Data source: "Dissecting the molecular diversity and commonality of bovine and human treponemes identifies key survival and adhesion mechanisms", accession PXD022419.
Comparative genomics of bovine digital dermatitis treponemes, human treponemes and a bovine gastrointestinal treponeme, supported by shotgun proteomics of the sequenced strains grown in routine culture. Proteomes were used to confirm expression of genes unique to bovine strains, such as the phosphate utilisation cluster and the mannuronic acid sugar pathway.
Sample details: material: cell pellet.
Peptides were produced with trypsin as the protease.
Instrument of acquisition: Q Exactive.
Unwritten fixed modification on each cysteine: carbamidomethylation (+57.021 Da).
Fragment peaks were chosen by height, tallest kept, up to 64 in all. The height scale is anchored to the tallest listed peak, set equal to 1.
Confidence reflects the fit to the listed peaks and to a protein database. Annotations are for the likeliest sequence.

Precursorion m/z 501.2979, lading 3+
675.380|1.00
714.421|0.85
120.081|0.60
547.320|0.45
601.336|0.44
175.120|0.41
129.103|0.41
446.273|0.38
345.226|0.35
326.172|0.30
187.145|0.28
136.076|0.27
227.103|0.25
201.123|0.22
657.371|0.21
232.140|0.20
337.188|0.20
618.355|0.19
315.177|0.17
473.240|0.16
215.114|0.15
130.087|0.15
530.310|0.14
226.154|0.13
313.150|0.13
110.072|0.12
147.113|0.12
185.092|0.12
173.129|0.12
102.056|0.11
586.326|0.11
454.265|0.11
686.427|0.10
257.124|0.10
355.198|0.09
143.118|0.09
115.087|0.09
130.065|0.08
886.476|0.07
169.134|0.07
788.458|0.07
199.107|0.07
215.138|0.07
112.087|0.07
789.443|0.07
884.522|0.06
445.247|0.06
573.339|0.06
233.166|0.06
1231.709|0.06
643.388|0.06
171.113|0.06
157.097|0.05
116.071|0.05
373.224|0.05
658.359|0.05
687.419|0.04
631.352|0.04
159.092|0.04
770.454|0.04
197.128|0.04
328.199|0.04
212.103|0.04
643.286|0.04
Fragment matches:
175.120 y1
232.140 y2
345.226 y3
446.273 y4
547.320 y5
618.355 y6
675.380 y7
788.458 y8
226.154 b2
355.198 b3
454.265 b4
601.336 b5
714.421 b6
884.522 b8
215.114 y2-NH3
328.199 y3-NH3
657.371 y7-H2O
658.359 y7-NH3
770.454 y8-H2O
337.188 b3-H2O
573.339 a5
686.427 a6
143.118 internal IG-CO
171.113 internal IG
187.145 internal TI-CO
197.128 internal TI-H2O
199.107 internal PE-CO
215.138 internal TI
227.103 internal PE
326.172 internal PEV
473.240 internal PEVF
586.326 internal PEVFL
102.056 imm E
112.087 imm R-NH3
120.081 imm F
Peptide candidates: {"KPEVFLIGATTIGR": "high, 99%"}
Modifications: none
Molecular formula: C69H116N18O19
Calculated monoisotopic mass: 1500.8664 Da
Precursor mass error: +3.6 ppm
Share of listed intensity explained: 72%
Bonds covered: 12 of 13
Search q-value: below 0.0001
Protein: Electron transfer flavoprotein subunit alpha (HMPREF9195_00090, A0AA87NNY1)
Observed mass: 1500.872 Da
Residues whose order the peaks leave open: K1-P2